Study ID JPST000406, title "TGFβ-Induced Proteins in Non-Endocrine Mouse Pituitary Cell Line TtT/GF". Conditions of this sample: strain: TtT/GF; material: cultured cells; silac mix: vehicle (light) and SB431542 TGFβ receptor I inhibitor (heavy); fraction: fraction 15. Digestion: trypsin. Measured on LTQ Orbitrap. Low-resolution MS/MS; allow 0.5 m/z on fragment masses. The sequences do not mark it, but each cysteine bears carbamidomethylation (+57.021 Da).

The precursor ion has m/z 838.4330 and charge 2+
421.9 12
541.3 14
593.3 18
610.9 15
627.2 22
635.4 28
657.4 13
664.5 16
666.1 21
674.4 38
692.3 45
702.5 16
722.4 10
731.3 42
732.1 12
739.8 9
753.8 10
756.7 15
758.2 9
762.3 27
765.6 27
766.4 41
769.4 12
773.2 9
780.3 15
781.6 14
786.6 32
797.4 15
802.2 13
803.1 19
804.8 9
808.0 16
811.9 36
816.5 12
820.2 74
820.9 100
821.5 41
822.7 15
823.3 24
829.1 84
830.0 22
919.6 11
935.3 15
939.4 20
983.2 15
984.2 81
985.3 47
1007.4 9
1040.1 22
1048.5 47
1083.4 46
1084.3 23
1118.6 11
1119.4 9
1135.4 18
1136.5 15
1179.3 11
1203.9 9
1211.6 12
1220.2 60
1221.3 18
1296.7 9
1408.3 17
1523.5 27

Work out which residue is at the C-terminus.
Lysine (K)

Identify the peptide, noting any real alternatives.
LTLQHVNSNQCLDK[+6.0201] (confidence 99%)

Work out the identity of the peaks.
593.3 b5, 692.3 b6, 731.3 y12^2+, 762.3 b13^2+, 781.6 y13^2+, 829.1 precursor-18^2+, 984.2 y8, 985.3 y8 isotope, 1007.4 b9, 1083.4 y9, 1084.3 y9 isotope, 1135.4 b10, 1136.5 b10 isotope, 1220.2 y10, 1221.3 y10 isotope, 1408.3 b12, 1523.5 b13